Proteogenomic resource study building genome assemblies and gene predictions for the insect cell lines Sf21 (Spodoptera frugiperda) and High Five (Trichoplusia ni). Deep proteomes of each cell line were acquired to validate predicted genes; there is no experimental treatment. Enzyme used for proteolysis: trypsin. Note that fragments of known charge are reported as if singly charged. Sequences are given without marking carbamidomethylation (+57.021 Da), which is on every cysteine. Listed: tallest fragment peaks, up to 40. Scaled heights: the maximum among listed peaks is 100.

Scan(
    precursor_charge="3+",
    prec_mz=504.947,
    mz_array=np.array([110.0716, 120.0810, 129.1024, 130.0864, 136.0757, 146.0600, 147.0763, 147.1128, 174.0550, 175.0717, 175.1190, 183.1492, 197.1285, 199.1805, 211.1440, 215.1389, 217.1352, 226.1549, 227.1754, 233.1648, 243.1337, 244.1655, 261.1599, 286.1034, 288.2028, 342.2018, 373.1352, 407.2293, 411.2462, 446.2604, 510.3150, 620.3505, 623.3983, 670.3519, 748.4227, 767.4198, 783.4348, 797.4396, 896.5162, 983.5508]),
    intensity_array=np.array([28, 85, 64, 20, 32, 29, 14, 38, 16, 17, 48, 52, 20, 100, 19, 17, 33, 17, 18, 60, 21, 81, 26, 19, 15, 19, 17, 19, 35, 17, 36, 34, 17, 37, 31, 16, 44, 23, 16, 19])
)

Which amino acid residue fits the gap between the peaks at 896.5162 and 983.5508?
The gap comes to 87.0346. The residue that fits is serine (S), residue mass 87.0320.

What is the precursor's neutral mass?
Applying (m/z − 1.00728) × 3 yields 1511.819 Da.

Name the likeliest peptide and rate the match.
LISSESILSHLGEK, 99%

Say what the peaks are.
{"147.1128": "y1", "446.2604": "y4", "670.3519": "y6", "783.4348": "y7", "896.5162": "y8", "983.5508": "y9", "227.1754": "b2", "129.1024": "y1-H2O", "130.0864": "y1-NH3", "199.1805": "a2", "110.0716": "imm(H)"}

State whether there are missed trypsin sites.
Missed cleavages: none.

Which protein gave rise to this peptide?
Phosphomannomutase (SFRICE_009925, A0A2H1WVB5, Spodoptera frugiperda), residues 107 to 120; the same sequence is also encoded elsewhere (other genes: 1).

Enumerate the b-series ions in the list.
b2.